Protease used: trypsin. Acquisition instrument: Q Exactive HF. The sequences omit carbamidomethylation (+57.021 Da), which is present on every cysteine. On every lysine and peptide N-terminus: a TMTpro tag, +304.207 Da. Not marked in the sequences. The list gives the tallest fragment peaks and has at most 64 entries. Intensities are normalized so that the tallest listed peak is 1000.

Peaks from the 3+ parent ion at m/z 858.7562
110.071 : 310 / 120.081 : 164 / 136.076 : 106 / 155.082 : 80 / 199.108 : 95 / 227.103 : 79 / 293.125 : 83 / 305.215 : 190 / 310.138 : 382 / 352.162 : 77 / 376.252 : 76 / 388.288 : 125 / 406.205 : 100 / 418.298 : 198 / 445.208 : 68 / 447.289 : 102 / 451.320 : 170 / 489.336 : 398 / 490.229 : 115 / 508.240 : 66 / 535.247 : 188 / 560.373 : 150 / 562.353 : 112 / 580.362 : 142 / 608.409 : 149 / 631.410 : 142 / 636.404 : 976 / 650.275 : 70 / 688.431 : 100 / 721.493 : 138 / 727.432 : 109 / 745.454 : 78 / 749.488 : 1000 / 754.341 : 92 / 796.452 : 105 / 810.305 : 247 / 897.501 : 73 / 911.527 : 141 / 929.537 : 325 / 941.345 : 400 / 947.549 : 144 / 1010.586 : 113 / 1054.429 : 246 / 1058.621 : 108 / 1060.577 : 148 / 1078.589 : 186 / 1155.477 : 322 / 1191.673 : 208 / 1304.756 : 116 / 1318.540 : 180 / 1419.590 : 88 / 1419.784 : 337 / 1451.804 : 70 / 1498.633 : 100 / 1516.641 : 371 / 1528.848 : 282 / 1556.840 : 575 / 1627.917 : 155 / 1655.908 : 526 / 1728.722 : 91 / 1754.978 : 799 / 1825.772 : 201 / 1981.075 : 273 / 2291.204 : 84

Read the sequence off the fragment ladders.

With a charge of 3+, the precursor at m/z 858.7562 amounts to 2573.247 Da as a neutral molecule.

y ions: C-terminus first, starting mass water plus a proton (19.018):
y ion 406.205: +387.187 = a stretch of undetermined residues
y ion 535.247: +129.042 = E
y ion 650.275: +115.028 = D
y ion 810.305: +160.030 = C(+57.02)
y ion 941.345: +131.040 = M
y ion 1054.429: +113.084 = L/I
y ion 1155.477: +101.048 = T
y ion 1318.540: +163.063 = Y
y ion 1419.590: +101.050 = T
y ion 1516.641: +97.051 = P
y ion 1728.722: +212.081 = a gap that fits D + P (order open)
y ion 1825.772: +97.050 = P
Going from the last y ion to the whole peptide (MH+): 748.48 = a stretch of undetermined residues

b series, read from the N-terminus, starting from a proton (1.007):
b1 418.298: +417.291 = L/I with the terminal +304.21
b2 489.336: +71.038 = A
b3 636.404: +147.068 = F
b4 749.488: +113.084 = L/I
b ion 1058.621: +309.133 = a stretch of undetermined residues
b ion 1419.784: +361.163 = a stretch of undetermined residues

Putting the steps together: LAFLP<gap 212.081>PTYTLMCDE<gap 387.187>. This is not a full sequence. Mass does not tell L from I, so L stands for either.

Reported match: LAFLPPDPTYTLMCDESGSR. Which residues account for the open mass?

PD accounts for the 212.081 gap (calc. 212.080).
SGSR accounts for the 387.187 gap (calc. 387.187).
Peptide mass: 2573.247 Da (calculated).

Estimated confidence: firm
Annotated peaks: b4 (749.488), b3 (636.404), y8 (941.345), b2 (489.336), internal-PPD (310.138), y13 (1516.641), b10 (1419.784), y10 (1155.477), y7 (810.305), y9 (1054.429), y16 (1825.772), b1 (418.298), whole tag (305.215), y5 (535.247), y11 (1318.540), imm. F (120.081), a3 (608.409), a4 (721.493), b7 (1058.621), imm. Y (136.076), y4 (406.205), y13-H2O (1498.633), internal-PT (199.108), y15 (1728.722), y12 (1419.590), y6 (650.275), internal-PPDPT (508.240)